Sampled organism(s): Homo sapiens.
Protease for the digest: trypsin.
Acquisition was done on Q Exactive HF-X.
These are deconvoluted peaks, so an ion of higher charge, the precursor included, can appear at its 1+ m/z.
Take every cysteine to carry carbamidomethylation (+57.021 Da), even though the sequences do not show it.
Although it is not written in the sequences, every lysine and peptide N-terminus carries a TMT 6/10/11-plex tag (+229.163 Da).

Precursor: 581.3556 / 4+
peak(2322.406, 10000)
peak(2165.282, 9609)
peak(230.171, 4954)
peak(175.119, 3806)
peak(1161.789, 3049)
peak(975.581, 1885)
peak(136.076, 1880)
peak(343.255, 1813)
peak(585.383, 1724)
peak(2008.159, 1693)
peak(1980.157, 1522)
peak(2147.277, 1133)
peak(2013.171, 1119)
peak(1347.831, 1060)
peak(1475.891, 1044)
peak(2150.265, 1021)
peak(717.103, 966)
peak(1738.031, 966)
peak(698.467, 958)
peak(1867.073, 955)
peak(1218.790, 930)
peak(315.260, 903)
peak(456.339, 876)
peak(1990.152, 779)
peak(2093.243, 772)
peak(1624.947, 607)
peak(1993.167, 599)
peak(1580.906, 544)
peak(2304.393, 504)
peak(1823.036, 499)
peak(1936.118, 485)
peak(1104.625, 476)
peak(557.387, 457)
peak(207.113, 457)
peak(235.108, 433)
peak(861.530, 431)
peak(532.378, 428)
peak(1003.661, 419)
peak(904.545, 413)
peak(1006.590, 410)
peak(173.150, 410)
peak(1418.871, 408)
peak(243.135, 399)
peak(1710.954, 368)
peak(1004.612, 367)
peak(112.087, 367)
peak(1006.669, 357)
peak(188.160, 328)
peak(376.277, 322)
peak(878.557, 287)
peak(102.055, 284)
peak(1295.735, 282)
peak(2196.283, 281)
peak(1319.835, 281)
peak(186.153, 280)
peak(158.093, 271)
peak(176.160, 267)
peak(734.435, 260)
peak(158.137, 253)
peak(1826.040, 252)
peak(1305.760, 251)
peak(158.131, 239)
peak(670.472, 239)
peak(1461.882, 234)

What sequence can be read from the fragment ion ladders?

The 4+ precursor at m/z 581.3556 corresponds to a neutral mass of 2321.393 Da.

y-ion ladder, read starting at the C-terminus, from H2O plus a proton (19.018):
y1 175.119: +156.101 = R
y ion 734.435: +559.316 = an unassigned stretch
y ion 904.545: +170.110 = a gap that could be A + V, or G + L/I
y ion 975.581: +71.036 = A
y ion 1104.625: +129.044 = E
y ion 1461.882: +357.257 = K(+229.16)
y ion 1624.947: +163.065 = Y
y ion 1738.031: +113.084 = L/I
y ion 1867.073: +129.042 = E
y ion 1980.157: +113.084 = L/I
From the last y ion up to MH+: 342.24 = L/I with the terminal +229.16

Stepping through the b ions from the N-terminus, beginning from a proton (1.007):
b1 343.255: +342.248 = L/I with the terminal +229.16
b2 456.339: +113.084 = L/I
b3 585.383: +129.044 = E
b4 698.467: +113.084 = L/I
b5 861.530: +163.063 = Y
b6 1218.790: +357.260 = K(+229.16)
b7 1347.831: +129.041 = E
b8 1418.871: +71.040 = A
b9 1475.891: +57.020 = G

Across the two ladders, b 1475.891 to the complement of y 734.435: 113.08 = L/I

From these steps alone: LLELYKEAGL<gap 559.316>R. I and L are not distinguished.

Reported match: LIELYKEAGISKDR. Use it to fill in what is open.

559.316 = SK[+229.1629]D (calculated 559.317)
Its calculated mass is 2321.393 Da, and the precursor gives 2321.393.

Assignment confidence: 99%
Ions assigned:
| m/z | ion |
|---|---|
| 102.055 | immonium E |
| 112.087 | immonium R-NH3 |
| 136.076 | immonium Y |
| 158.093 | y1-NH3 |
| 175.119 | y1 |
| 230.171 | whole tag |
| 315.260 | a1 |
| 343.255 | b1 |
| 456.339 | b2 |
| 557.387 | a3 |
| 585.383 | b3 |
| 670.472 | a4 |
| 698.467 | b4 |
| 734.435 | y4 |
| 861.530 | b5 |
| 904.545 | y6 |
| 975.581 | y7 |
| 1104.625 | y8 |
| 1218.790 | b6 |
| 1319.835 | a7 |
| 1347.831 | b7 |
| 1418.871 | b8 |
| 1461.882 | y9 |
| 1475.891 | b9 |
| 1624.947 | y10 |
| 1738.031 | y11 |
| 1867.073 | y12 |
| 1980.157 | y13 |
| 2322.406 | precursor |